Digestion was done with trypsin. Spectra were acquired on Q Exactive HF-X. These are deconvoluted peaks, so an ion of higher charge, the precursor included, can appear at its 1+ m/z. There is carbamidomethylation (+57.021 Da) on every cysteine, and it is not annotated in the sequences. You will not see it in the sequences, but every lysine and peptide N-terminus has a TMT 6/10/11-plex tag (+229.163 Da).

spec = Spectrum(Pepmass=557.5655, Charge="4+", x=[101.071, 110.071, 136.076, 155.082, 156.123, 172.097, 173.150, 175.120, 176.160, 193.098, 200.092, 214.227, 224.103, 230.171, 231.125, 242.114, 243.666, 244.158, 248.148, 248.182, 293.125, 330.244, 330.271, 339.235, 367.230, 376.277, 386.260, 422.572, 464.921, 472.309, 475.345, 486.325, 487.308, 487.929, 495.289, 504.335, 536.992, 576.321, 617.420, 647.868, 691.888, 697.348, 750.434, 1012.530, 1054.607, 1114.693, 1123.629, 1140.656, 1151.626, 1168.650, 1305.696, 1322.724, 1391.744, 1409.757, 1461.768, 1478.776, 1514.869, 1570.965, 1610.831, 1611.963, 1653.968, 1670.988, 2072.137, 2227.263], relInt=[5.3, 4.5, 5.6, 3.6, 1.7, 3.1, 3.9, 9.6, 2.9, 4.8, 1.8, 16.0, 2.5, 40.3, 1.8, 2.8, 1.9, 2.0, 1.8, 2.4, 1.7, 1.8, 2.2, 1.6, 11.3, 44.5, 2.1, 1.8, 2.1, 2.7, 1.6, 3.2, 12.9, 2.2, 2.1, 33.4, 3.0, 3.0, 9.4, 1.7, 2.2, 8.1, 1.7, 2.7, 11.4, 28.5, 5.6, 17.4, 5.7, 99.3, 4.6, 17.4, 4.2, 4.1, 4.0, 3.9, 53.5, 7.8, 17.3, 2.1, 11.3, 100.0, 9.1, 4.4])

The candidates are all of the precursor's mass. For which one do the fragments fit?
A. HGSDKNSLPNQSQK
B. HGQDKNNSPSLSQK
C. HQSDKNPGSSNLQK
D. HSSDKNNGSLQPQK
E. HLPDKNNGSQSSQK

C = HQSDKNPGSSNLQK. Ion types: b and y; matched: 3 for A, 3 for B, 13 for C, 3 for D and 3 for E.

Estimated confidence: 0.99
Marked peaks:
m/z 101.071: imm(Q)
m/z 110.071: imm(H)
m/z 155.082: int(PG)
m/z 224.103: int(PGS-H2O)
m/z 230.171: tag ion
m/z 242.114: int(PGS)
m/z 244.158: y2-NH3^2
m/z 248.148: b2^2
m/z 339.235: a1
m/z 367.230: b1
m/z 376.277: y1
m/z 422.572: b7^3
m/z 472.309: int(KN)
m/z 486.325: y2-H2O
m/z 487.308: y2-NH3
m/z 495.289: b2
m/z 504.335: y2
m/z 576.321: b6-NH3^2
m/z 617.420: y3
m/z 697.348: b4
m/z 1054.607: b5
m/z 1140.656: a6
m/z 1151.626: b6-NH3
m/z 1168.650: b6
m/z 1305.696: b8-NH3
m/z 1322.724: b8
m/z 1391.744: b9-H2O
m/z 1409.757: b9
m/z 1478.776: b10-H2O
m/z 1610.831: b11